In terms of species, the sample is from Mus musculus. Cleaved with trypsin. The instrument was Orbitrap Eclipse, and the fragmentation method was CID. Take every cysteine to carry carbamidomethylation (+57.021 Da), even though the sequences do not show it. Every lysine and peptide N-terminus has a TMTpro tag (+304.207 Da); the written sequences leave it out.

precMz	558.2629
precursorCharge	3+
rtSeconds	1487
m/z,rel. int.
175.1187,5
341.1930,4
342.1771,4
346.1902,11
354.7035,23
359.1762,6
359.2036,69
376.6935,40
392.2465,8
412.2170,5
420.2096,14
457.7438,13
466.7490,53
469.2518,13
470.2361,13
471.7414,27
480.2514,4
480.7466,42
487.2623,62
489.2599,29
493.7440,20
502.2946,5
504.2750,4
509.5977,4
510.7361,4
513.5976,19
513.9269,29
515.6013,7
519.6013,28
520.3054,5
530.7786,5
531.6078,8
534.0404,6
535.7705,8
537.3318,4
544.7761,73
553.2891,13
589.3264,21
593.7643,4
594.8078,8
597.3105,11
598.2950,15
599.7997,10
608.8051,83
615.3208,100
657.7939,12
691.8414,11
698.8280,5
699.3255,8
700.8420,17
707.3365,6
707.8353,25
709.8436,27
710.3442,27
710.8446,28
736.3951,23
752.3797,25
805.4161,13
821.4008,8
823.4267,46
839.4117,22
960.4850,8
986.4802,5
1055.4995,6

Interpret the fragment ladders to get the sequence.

Since the precursor at m/z 558.2629 has charge 3+, its neutral mass is 1671.767 Da.

In the y series, reading runs from the C-terminus and begins at water plus a proton (19.018):
y1 175.1187: +156.1009 = R
y3 359.2036: +184.0849 = a gap that could be P + S
y4 487.2623: +128.0587 = Q
y5 615.3208: +128.0585 = Q
y6 752.3797: +137.0589 = H
y7 839.4117: +87.0320 = S
y8 986.4802: +147.0685 = F
MH+ - last y ion: 686.29 = a gap (residues unknown)

In the b series, reading runs from the N-terminus and begins at a proton (1.007):
b1 392.2465: +391.2392 = S with the terminal +304.21
b2 520.3054: +128.0589 = Q

Between the cleavages of b 520.3054 and y 986.4802, by the precursor mass: 167.00 = S(+79.97)

The steps fix SQS[Phospho]FSHQQ<gap 184.0849>R, where a mass stands for residues that they leave open.

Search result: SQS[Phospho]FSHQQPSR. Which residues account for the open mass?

184.0849 Da is PS, whose residues add up to 184.085.
Its calculated mass is 1671.769 Da, and the precursor gives 1671.767.

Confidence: confident
What each peak is:
* 175.1187 = y1
* 341.1930 = y3-H2O
* 342.1771 = y3-NH3
* 359.2036 = y3
* 376.6935 = y6 2+
* 392.2465 = b1
* 420.2096 = y7 2+
* 469.2518 = y4-H2O
* 470.2361 = y4-NH3
* 480.7466 = b6-H3PO4 2+
* 487.2623 = y4
* 493.7440 = y8 2+
* 502.2946 = b2-H2O
* 520.3054 = b2
* 544.7761 = b7-H3PO4 2+
* 589.3264 = b3-H3PO4
* 593.7643 = b7 2+
* 597.3105 = y5-H2O
* 598.2950 = y5-NH3
* 608.8051 = b8-H3PO4 2+
* 615.3208 = y5
* 657.7939 = b8 2+
* 700.8420 = b10-H3PO4 2+
* 736.3951 = b4-H3PO4
* 752.3797 = y6
* 821.4008 = y7-H2O
* 823.4267 = b5-H3PO4
* 839.4117 = y7
* 960.4850 = b6-H3PO4
* 986.4802 = y8
* 1055.4995 = y9-H3PO4